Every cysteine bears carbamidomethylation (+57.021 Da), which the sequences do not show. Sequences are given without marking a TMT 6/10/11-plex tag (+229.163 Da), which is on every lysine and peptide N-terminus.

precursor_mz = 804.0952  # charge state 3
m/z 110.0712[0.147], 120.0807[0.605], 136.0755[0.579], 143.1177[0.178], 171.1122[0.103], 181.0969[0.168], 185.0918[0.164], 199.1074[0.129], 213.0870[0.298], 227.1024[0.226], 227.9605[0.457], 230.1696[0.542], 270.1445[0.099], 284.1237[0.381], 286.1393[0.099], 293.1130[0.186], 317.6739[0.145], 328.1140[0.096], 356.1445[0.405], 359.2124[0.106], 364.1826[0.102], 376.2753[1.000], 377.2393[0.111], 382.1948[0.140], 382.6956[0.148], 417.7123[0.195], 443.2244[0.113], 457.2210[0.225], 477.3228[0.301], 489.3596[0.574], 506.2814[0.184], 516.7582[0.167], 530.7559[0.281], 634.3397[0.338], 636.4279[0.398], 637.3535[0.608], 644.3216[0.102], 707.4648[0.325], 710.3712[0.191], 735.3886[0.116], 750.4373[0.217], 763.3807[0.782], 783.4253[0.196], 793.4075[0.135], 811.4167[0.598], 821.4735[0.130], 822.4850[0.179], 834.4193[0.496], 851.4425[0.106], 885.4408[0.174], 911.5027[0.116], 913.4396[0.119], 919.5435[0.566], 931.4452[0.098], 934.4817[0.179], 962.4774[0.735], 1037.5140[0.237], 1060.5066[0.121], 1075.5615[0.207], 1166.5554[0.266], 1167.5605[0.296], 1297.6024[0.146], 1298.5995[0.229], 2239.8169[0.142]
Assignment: EFQEAQLMGLDPDAFLK 0.99
Formula: C104[13C]8H174N22[15N]2O32S
Calculated monoisotopic mass: 2409.2656 Da
Precursor error: -0.7 ppm
Share of listed intensity explained: 46%
Source protein: Myosin-VIIa (ck, Q9V3Z6)
Position in protein: 1076-1092
Protein's organism: Drosophila melanogaster
Residues whose order the peaks leave open: M8-D11
Fragment annotation: {"imm F": 120.08, "tag ion": 230.17, "int(PDA)": 284.12, "int(GLD)": 286.14, "int(DPD)": 328.11, "b1": 359.21, "y1": 376.28, "y2": 489.36, "b2": 506.28, "b3": 634.34, "y3": 636.43, "y4": 707.46, "a4": 735.39, "b4": 763.38, "y5": 822.49, "b5": 834.42, "y6": 919.54, "a6": 934.48, "b6": 962.48, "b7": 1075.56}

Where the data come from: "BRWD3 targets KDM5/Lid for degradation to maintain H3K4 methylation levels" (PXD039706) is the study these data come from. The origin of the sample is Drosophila melanogaster. Experimental condition: material: embryos; time: 18-24 h after egg laying; extract: anti-HA immunoprecipitation; mixed conditions: BRWD3-HA IP and Oregon-R control IP, 3 replicates each. The proteins had been digested by trypsin. Instrument: Orbitrap Fusion, HCD.